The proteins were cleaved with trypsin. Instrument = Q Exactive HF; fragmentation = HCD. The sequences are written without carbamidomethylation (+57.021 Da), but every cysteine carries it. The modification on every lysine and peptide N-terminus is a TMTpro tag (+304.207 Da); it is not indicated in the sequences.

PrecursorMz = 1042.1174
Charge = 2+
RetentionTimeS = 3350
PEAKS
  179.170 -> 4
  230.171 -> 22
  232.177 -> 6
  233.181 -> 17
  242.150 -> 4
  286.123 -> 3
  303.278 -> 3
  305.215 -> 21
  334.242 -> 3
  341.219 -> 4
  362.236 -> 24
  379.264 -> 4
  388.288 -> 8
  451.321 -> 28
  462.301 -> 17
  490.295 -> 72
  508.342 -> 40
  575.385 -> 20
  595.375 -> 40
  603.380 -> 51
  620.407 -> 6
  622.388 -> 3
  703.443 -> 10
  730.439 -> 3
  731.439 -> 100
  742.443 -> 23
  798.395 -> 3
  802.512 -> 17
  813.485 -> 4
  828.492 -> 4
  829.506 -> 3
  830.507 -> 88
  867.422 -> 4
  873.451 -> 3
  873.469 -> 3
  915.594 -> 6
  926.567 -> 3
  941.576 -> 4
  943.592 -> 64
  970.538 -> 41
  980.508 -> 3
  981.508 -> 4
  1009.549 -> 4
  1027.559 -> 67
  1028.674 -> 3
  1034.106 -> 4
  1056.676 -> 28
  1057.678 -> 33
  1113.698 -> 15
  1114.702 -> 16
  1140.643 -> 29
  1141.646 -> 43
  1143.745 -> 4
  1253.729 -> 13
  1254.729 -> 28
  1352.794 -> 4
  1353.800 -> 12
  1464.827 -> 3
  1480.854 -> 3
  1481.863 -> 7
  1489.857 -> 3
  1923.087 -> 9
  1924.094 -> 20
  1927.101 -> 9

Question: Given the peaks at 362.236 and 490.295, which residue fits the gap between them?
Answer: Difference 128.059, in line with glutamine (Q) (residue mass 128.059).

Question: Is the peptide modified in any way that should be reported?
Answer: Modifications to report: none.

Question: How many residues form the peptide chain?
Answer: Length: 14 residues.

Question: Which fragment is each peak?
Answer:
ion	m/z
y1 +K	451.32
y2 +G	508.34
y3 +S	595.38
y4 +F	742.44
y6 +PM	970.54
y7 +G	1027.56
y8 +L	1140.64
y9 +I	1253.73
y10 +V	1352.79
y11 +Q	1480.85
b1 +G	362.24
b2 +Q	490.30
b3 +I	603.38
b4 +Q	731.44
b5 +V	830.51
b6 +I	943.59
b7 +L	1056.68
b8 +G	1113.70
y7-H2O	1009.55
b5-NH3	813.49
b6-NH3	926.57
a1	334.24
a2	462.30
a3	575.39
a4	703.44
a5	802.51
a6	915.59
a7	1028.67
int(QI)	242.15
int(GPM)	286.12
int(IQV)	341.22
whole tag	305.22
b7 isotope	1057.68
b8 isotope	1114.70

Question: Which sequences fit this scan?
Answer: GQIQVILGPMFSGK - 99%

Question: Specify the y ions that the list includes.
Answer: y1, y2, y3, y4, y6, y7, y8, y9, y10 and y11.